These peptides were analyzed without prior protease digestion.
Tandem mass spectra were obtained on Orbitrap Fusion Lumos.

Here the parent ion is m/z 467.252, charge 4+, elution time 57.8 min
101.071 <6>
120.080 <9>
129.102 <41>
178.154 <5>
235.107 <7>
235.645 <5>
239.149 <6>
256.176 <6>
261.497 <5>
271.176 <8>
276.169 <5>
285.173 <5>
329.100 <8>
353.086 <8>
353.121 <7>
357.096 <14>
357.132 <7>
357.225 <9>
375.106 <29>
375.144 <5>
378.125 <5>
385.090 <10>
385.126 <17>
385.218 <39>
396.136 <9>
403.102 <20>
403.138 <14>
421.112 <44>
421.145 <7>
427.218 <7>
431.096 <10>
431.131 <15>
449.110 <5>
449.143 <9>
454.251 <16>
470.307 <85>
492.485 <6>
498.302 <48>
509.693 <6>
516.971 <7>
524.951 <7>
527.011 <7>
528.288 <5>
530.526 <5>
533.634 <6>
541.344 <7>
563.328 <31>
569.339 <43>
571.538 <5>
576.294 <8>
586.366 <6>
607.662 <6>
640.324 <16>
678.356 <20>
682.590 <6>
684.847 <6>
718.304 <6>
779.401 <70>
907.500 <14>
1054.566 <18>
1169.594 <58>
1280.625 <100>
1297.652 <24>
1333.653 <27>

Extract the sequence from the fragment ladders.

Taking the precursor at m/z 467.252 with its charge of 4+, we get a neutral mass of 1864.979 Da.

y series from the C-terminal end, starting value H2O + H+ (19.018):
y? 563.328: +544.310 = a stretch of undetermined residues
y? 678.356: +115.028 = D
y? 779.401: +101.045 = T
y? 907.500: +128.099 = K
y? 1054.566: +147.066 = F
y? 1169.594: +115.028 = D
y? 1297.652: +128.058 = Q
From the last y ion to the intact peptide (MH+): 568.33 = a stretch of undetermined residues

For the b series, read from the N-terminus and start from a proton (1.007):
b2 256.176: +255.169 = perhaps R + V (order unknown)
b3 385.218: +129.042 = E
b4 498.302: +113.084 = L/I
b5 569.339: +71.037 = A

So far the sequence reads [255.169 Da]ELAQDFKTD[544.310 Da], with masses in place of the unread parts. L stands for leucine or isoleucine, which have the same mass.

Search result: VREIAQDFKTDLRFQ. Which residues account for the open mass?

255.169 Da is VR, whose residues add up to 255.170.
544.310 Da is LRFQ, whose residues add up to 544.312.
Calculated mass 1864.980 Da; observed 1864.979 Da.

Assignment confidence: very high, 99%
Ions assigned: y4 at 563.328, y5 at 678.356, y6 at 779.401, y7 at 907.500, y7^2 at 454.251, y8 at 1054.566, y9 at 1169.594, y10 at 1297.652, y11^2 at 684.847, b2 at 256.176, b3 at 385.218, b4 at 498.302, b5 at 569.339, b5^2 at 285.173, b13^3 at 524.951, y9-18^2 at 576.294, y10-17 at 1280.625, y10-18^2 at 640.324, b2-17 at 239.149, b2-17^2 at 120.080, b5-18^2 at 276.169, a3 at 357.225, a4 at 470.307, a5 at 541.344, imm Q at 101.071